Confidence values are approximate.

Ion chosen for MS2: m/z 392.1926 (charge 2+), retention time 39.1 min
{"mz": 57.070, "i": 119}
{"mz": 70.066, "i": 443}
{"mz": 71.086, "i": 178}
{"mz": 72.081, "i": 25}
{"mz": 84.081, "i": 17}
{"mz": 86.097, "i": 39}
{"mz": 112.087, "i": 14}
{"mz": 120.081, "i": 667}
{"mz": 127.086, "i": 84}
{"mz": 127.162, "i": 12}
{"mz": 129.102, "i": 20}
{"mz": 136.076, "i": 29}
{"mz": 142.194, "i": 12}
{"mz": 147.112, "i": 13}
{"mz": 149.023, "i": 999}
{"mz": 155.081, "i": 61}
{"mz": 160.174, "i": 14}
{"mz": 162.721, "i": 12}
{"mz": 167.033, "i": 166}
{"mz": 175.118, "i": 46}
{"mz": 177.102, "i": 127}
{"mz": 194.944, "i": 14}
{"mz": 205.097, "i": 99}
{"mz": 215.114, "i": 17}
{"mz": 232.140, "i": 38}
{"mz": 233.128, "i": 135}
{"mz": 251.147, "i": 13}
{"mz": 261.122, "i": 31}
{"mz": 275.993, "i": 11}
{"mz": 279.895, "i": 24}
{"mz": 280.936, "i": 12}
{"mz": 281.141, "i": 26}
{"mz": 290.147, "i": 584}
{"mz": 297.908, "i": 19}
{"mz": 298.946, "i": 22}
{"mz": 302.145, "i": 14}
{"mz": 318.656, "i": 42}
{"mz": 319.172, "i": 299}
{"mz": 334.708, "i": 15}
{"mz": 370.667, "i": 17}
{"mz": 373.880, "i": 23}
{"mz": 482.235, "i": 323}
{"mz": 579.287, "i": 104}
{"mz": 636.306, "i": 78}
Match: FGPYSGR - high, 99%
Molecular formula: C36H50N10O10
Error: -0.6 ppm
From protein: Spore copper-dependent laccase (Outer coat) (BATR1942_00660, A0ABN3Z8T9)
Location: 481-487
Taxon: Bacillus atrophaeus
Precursor neutral mass: 782.371 Da
Order taken from the database: none
Fragment matches: 120.081 (immonium F), 290.147 (y5(2+)), 70.066 (immonium P), 482.235 (y4), 319.172 (y3), 233.128 (int. PY-CO), 177.102 (a2), 579.287 (y5), 205.097 (b2), 127.086 (int. GP-CO), 636.306 (y6), 155.081 (int. GP), 175.118 (y1), 318.656 (y6(2+)), 232.140 (y2), 261.122 (int. PY), 136.076 (immonium Y), 281.141 (y5-H2O(2+)), 215.114 (y2-NH3), 112.087 (immonium R-NH3), 302.145 (b3)

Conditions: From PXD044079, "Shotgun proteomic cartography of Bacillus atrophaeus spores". The sample derives from Bacillus atrophaeus ATCC 9372. Recorded for this sample: strain: ATCC 9372; material: spores; extract: SDS-PAGE single band, trypsin digest. Cleavage enzyme: trypsin. MS used: Q Exactive HF.